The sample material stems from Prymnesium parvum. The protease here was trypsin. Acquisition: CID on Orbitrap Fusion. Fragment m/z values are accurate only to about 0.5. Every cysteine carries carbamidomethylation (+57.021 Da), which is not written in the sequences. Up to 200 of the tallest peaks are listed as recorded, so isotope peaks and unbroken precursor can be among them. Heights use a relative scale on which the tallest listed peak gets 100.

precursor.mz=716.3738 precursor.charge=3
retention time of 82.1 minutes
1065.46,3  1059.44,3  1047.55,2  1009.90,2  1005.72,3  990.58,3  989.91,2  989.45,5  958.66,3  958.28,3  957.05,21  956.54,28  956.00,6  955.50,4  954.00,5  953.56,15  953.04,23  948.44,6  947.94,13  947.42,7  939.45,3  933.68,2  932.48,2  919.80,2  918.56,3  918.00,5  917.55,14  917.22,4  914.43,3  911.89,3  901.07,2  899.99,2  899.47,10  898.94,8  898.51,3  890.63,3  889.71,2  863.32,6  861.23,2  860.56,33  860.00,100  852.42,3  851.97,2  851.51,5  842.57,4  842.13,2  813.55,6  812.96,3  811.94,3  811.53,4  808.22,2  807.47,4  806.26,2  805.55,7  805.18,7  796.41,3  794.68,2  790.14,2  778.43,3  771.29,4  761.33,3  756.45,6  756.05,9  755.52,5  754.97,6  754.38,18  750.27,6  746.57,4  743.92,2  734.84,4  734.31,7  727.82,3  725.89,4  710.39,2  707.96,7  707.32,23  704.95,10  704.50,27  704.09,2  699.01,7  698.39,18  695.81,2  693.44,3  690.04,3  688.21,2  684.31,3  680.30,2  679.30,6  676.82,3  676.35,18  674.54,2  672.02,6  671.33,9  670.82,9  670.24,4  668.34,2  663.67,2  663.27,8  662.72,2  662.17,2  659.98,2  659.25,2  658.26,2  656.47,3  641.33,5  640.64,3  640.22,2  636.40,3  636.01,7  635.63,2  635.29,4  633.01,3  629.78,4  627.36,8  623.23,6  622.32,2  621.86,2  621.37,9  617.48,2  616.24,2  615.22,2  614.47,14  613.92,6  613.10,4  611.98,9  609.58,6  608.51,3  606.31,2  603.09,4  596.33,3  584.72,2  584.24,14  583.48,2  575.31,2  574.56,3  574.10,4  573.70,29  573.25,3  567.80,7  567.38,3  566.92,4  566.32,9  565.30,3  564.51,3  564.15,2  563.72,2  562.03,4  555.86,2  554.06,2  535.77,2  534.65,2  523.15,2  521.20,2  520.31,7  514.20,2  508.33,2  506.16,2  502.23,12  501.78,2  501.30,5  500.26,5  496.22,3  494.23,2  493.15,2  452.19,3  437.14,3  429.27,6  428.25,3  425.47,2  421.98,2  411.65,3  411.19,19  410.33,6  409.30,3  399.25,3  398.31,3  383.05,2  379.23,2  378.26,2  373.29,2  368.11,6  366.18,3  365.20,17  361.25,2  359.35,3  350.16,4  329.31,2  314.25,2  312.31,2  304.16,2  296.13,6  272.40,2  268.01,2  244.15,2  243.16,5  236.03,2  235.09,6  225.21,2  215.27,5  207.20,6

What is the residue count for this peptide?
Residues: 20.

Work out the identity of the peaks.
- 676.35: y12^2+
- 754.38: y14^2+
- 860.00: y16^2+
- 573.70: y16^3+
- 917.55: y17^2+
- 953.04: y18^2+
- 243.16: b2
- 314.25: b3
- 429.27: b4
- 796.41: b8
- 411.19: b4-H2O

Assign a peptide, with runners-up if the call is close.
  EIADPNGVQINQIVLSHSGR (confident, 99%)

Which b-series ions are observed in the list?
b2, b3, b4 and b8.

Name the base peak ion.
The peak at m/z 860.00 belongs to y16^2+, i.e. the last 16 residues (PNGVQINQIVLSHSGR), charge 2+.

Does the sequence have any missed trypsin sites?
Zero missed sites.

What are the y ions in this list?
y12, y14, y16, y17 and y18.